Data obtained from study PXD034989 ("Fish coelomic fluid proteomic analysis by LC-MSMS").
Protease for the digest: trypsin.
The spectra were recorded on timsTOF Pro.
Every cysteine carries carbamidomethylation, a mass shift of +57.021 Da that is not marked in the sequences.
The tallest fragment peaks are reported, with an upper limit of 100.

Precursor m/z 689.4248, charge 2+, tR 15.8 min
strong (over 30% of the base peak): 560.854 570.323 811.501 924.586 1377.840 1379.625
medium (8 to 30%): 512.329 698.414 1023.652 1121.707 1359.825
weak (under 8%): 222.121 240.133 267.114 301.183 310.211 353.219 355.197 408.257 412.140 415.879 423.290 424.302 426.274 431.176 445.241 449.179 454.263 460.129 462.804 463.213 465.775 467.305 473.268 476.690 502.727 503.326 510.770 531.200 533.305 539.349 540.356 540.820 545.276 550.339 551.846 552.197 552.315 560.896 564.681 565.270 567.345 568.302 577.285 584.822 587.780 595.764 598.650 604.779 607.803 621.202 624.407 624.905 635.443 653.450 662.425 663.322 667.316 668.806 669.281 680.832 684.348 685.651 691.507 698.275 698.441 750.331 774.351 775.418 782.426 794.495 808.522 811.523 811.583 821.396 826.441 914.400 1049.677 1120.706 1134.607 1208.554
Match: EKPVILKPATGPK
Conf.: 0.80
Other candidates: EKPVIIKPATGPK, 0.20
Neutral mass: 1376.835 Da
Peak annotations for the first candidate:
  240.133 b2-H2O
  301.183 y3
  310.211 int(PVI)
  355.197 b3
  454.263 b4
  462.804 y9(2+)
  473.268 y5
  503.326 y10-H2O(2+)
  512.329 y10(2+)
  539.349 a5
  551.846 y11-H2O(2+)
  552.315 y6-H2O
  560.854 y11(2+)
  567.345 b5
  570.323 y6
  624.905 y12(2+)
  662.425 b6-H2O
  698.414 y7
  808.522 b7
  811.501 y8
  924.586 y9
  1023.652 y10
  1120.706 y11
  1121.707 y11 M+1
  1377.840 p